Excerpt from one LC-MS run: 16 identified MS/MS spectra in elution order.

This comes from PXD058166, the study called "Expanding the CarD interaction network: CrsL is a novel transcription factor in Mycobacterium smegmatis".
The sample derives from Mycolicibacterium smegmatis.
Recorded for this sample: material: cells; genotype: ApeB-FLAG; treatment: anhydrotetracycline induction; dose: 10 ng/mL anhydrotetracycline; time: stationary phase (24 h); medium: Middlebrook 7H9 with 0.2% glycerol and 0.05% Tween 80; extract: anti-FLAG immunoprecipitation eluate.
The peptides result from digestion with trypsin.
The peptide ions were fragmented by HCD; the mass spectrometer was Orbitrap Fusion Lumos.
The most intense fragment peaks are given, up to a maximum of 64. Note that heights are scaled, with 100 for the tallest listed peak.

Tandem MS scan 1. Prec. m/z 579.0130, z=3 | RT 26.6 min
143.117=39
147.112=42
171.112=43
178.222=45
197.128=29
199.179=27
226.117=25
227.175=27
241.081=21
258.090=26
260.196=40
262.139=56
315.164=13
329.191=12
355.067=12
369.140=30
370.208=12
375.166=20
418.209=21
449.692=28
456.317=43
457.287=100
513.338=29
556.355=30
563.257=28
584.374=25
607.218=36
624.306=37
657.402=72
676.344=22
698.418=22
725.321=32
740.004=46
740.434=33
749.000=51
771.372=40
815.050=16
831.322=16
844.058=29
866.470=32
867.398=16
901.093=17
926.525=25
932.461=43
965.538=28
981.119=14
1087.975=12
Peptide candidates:
1. VGVGGDKGPVVLTVPGRK, 90%
Explained intensity: 24% | Bond coverage: 8 of 17 | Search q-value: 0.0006
Assigned peaks:
ion	m/z
y1	147.112
b5	370.208
y4	457.287
y5	556.355
y6	657.402
y15^2	740.434
b10	866.470
b11	965.538

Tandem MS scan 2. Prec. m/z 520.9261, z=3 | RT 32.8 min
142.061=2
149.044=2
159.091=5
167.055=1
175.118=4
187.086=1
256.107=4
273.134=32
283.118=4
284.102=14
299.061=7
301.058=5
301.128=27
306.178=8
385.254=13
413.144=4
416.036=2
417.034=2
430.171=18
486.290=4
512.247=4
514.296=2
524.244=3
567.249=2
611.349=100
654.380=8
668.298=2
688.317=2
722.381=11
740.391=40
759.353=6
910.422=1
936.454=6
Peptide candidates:
1. EGLTLHEITYNDR, 90%
Explained intensity: 3% | Bond coverage: 5 of 12 | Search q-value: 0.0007
Assigned peaks:
ion	m/z
y1	175.118
y8^2	524.244
y4	567.249
y5	668.298
y7	910.422
Probably mixed in: NWEPEPLR [z=2] - b2 301.128, y3 385.254, b3 430.171, y4 514.296, y5 611.349, y6 740.391

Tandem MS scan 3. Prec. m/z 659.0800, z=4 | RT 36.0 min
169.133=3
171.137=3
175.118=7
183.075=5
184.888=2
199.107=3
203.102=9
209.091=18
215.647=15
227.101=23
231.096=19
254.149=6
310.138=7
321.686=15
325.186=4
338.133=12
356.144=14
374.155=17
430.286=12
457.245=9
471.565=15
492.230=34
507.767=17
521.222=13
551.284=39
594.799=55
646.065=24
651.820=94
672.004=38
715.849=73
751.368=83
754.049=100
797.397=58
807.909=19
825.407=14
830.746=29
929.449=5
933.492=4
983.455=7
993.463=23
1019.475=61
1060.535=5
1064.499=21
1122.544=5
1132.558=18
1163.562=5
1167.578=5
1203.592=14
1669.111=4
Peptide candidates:
1. (+42.01)-TTEFVRQDLAQNSSTAAEPDRVR, 99%
Explained intensity: 74% | Bond coverage: 16 of 22 | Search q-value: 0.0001
Assigned peaks:
ion	m/z
y1	175.118
TE-CO internal	203.102
y3^2	215.647
b2-H2O	227.101
TE internal	231.096
y5^2	321.686
b3-H2O	356.144
b3	374.155
y3	430.286
y8^2	457.245
y9^2	507.767
b4	521.222
y10^2	551.284
y11^2	594.799
y12^2	651.820
y18^3	672.004
y13^2	715.849
y14^2	751.368
y20^3	754.049
y15^2	807.909
y22^3	830.746
y17^2	929.449
b8	1019.475
b9	1132.558
b10	1203.592

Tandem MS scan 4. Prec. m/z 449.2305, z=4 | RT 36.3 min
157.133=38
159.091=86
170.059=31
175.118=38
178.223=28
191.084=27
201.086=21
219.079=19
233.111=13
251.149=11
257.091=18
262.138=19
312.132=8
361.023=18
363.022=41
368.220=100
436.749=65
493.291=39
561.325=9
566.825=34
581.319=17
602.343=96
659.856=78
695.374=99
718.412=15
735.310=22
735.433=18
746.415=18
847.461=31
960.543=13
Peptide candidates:
1. WSMADAFLHPVAHRR, 99%
Explained intensity: 69% | Bond coverage: 8 of 14 | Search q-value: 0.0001
Assigned peaks:
ion	m/z
W immonium	159.091
y1	175.118
SM-CO internal	191.084
SM internal	219.079
LH internal	251.149
y6^2	368.220
y7^2	436.749
y8^2	493.291
PVAHR internal	561.325
y9^2	566.825
y10^2	602.343
y11^2	659.856
y12^2	695.374
y6-NH3	718.412
y6	735.433

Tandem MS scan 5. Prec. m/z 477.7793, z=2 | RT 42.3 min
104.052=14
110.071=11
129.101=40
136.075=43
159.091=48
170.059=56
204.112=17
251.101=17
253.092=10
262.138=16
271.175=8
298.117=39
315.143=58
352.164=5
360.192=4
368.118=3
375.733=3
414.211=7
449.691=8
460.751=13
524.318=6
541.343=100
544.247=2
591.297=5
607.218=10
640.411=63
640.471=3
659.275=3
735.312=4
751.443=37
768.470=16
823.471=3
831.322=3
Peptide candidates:
1. WQVPLGVR, 90%
Explained intensity: 56% | Bond coverage: 3 of 7 | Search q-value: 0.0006
Assigned peaks:
ion	m/z
W immonium	159.091
y5^2	271.175
b2-NH3	298.117
b2	315.143
b3	414.211
y5-NH3	524.318
y5	541.343
y6	640.411
y7-NH3	751.443
y7	768.470

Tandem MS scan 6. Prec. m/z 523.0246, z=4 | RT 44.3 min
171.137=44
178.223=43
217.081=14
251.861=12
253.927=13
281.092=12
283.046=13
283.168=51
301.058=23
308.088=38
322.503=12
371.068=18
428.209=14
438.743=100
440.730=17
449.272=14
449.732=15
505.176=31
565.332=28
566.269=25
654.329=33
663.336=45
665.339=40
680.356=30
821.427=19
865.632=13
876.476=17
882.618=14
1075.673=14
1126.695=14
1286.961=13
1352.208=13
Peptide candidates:
1. HWLEVVGLQEFADHRPR, 90%
Explained intensity: 40% | Bond coverage: 7 of 16 | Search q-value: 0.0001
Assigned peaks:
ion	m/z
y4^2	283.168
GLQE internal	428.209
y7-H2O^2	440.730
y7^2	449.732
y4	565.332
b4	566.269
y11-H2O^2	654.329
y11^2	663.336
b5	665.339
y5	680.356
b7	821.427

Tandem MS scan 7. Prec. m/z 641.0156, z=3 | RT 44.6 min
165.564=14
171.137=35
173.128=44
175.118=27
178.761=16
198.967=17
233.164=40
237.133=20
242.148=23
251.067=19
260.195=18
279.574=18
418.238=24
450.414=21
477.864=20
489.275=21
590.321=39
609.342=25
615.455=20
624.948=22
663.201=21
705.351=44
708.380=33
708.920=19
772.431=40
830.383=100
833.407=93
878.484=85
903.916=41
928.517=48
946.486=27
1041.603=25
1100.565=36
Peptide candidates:
1. ARFAVYIGPLGADTAATAR, 99%
Explained intensity: 39% | Bond coverage: 10 of 18 | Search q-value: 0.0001
Assigned peaks:
ion	m/z
y1	175.118
y4	418.238
y5	489.275
y6	590.321
y7	705.351
b6	708.380
y9	833.407
b8	878.484
y10	946.486
y12	1100.565
Probably mixed in: AAVIGVAAVDAGLR [z=2] - b3 242.148, y8 772.431, y10 928.517, y11 1041.603

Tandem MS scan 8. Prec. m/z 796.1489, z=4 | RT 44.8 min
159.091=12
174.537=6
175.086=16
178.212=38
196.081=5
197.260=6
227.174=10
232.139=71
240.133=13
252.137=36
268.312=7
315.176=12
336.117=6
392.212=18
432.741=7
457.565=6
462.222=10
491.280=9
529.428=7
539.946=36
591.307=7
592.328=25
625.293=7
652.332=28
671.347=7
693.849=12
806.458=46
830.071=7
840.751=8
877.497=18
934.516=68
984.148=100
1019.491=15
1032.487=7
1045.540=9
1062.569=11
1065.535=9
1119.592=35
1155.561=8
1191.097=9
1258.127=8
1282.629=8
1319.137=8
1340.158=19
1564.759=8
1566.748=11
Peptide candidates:
1. TGRPYYNAIVWQDTRTDSIAAALDRDGR, 90%
Explained intensity: 43% | Bond coverage: 7 of 27 | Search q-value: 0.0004
Assigned peaks:
ion	m/z
W immonium	159.091
y2	232.139
y4^2	252.137
b3	315.176
b8^2	462.222
y15^3	539.946
b11-H2O^2	652.332
b26^3	984.148
b17^2	1019.491
b23^2	1282.629
b24^2	1340.158
b13	1564.759

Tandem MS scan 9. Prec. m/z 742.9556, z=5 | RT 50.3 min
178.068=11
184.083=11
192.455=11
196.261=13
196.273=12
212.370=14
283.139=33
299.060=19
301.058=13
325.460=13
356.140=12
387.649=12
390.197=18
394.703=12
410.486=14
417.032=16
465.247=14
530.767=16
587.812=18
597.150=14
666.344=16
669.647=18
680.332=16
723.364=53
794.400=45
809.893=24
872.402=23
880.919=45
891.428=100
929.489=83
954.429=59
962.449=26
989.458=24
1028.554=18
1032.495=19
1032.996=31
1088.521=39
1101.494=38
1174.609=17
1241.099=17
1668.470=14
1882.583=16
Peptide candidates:
1. C(+57.02)LKAPILSDSSC(+57.02)KSAYPGQITSNMFC(+57.02)AGYLEGGK, 90%
Explained intensity: 42% | Bond coverage: 9 of 33 | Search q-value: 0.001
Assigned peaks:
ion	m/z
PGQ internal	283.139
y4	390.197
y6	666.344
y7	723.364
y8	794.400
b15^2	809.893
b16^2	891.428
y9	954.429
b19^2	1032.495
b19^2+i	1032.996
y10	1101.494

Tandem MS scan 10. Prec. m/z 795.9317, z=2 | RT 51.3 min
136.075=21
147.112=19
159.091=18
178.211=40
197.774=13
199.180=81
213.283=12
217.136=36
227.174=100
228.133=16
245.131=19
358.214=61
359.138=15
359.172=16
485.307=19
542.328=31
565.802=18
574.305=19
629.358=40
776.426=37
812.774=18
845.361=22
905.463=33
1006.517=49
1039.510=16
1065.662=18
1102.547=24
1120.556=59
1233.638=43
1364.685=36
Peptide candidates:
1. IIMLNTEFSGPQIK, 99%
Explained intensity: 76% | Bond coverage: 10 of 13 | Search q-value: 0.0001
Assigned peaks:
ion	m/z
y1	147.112
a2	199.180
IM-CO internal	217.136
b2	227.174
LN internal	228.133
IM internal	245.131
b3	358.214
MLN internal	359.172
y4	485.307
y5	542.328
y6	629.358
y7	776.426
y8	905.463
y9	1006.517
y10-H2O	1102.547
y10	1120.556
y11	1233.638
y12	1364.685

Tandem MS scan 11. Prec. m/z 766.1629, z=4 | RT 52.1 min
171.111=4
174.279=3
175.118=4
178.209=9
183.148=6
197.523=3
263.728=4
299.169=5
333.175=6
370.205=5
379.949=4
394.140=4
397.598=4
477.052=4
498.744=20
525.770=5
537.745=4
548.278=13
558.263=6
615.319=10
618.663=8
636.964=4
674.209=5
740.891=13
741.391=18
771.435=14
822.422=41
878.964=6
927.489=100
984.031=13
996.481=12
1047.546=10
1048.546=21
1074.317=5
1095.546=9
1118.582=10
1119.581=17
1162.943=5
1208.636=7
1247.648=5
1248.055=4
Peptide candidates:
1. YGSHLPQVNVLPIYGGSSYTVQLSGLRR, 90%
Explained intensity: 61% | Bond coverage: 8 of 27 | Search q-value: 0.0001
Assigned peaks:
ion	m/z
GL internal	171.111
y1	175.118
b9^2	498.744
b10^2	548.278
b5	558.263
y17^3	618.663
y14^2	740.891
y14^2+i	741.391
y15^2	822.422
y16^2	878.964
y17^2	927.489
y18^2	984.031
b9	996.481
b10	1095.546
b11	1208.636

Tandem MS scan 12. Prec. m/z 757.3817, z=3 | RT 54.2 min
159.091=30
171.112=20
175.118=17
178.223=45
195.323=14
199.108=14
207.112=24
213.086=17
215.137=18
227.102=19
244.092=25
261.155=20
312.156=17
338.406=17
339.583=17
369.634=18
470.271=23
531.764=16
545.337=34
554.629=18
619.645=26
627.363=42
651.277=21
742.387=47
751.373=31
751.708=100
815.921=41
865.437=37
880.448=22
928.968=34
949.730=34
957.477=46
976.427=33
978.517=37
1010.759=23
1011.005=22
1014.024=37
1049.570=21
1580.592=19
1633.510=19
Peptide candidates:
1. QDLGPEFDDLREPLQELQK, 90%
Explained intensity: 38% | Bond coverage: 7 of 18 | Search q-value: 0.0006
Assigned peaks:
ion	m/z
b2	244.092
y10^2	627.363
y12^2	742.387
prec-H2O^3	751.373
prec-NH3^3	751.708
y13^2	815.921
y14^2	880.448
y15^2	928.968
y16^2	957.477
y17^2	1014.024

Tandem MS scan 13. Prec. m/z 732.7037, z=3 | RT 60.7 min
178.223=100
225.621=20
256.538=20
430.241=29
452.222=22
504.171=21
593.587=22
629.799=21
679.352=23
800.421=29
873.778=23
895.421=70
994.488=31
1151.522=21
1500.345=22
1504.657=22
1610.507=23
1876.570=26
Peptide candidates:
1. TGLEQTGILGMTVSEVQGYGR, 90%
Explained intensity: 27% | Bond coverage: 4 of 20 | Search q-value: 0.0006
Assigned peaks:
ion	m/z
y4	452.222
y6	679.352
y8	895.421
y9	994.488

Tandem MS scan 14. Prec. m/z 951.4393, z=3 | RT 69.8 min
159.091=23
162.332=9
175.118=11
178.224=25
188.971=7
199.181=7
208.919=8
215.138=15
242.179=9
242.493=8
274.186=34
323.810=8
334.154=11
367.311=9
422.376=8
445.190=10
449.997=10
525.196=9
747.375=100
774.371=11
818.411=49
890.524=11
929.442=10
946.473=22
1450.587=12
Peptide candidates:
1. LEDSINTYYFWMNTQQAPFNDVR, 90%
Explained intensity: 65% | Bond coverage: 6 of 22 | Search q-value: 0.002
Assigned peaks:
ion	m/z
W immonium	159.091
y1	175.118
a2	215.138
y2	274.186
FW internal	334.154
b4	445.190
y6	747.375
y7	818.411
y8-NH3	929.442
y8	946.473

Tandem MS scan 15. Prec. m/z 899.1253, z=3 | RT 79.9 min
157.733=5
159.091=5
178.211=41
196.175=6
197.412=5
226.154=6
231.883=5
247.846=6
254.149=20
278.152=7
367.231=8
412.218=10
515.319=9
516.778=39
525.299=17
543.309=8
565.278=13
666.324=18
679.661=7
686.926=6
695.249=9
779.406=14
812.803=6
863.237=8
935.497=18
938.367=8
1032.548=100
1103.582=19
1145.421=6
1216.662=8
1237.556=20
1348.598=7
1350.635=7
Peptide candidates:
1. GTITGISDDYVDLEIAPGVITTWMK, 90%
Explained intensity: 72% | Bond coverage: 11 of 24 | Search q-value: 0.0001
Assigned peaks:
ion	m/z
W immonium	159.091
b3-H2O	254.149
y2	278.152
PGVI internal	367.231
b5-H2O	412.218
a6	515.319
y9^2	516.778
b6-H2O	525.299
b6	543.309
y4	565.278
y5	666.324
y6	779.406
y8	935.497
y9	1032.548
y10	1103.582
y11	1216.662
b12	1237.556
b13	1350.635

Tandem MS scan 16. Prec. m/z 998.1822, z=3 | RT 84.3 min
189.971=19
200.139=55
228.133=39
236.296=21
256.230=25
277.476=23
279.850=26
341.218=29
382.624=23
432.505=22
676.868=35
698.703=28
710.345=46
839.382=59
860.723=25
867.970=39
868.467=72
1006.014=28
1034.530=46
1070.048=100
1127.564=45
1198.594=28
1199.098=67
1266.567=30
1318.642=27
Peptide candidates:
1. NLIQQAADAGFEPWVGAEVEYFLLRR, 90%
Explained intensity: 61% | Bond coverage: 9 of 25 | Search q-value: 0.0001
Assigned peaks:
ion	m/z
a2	200.139
b2	228.133
b3	341.218
y11^2	676.868
y14^2	867.970
y14^2+i	868.467
y16^2	1006.014
y17^2	1034.530
y18^2	1070.048
y19^2	1127.564
y21^2	1198.594
y21^2+i	1199.098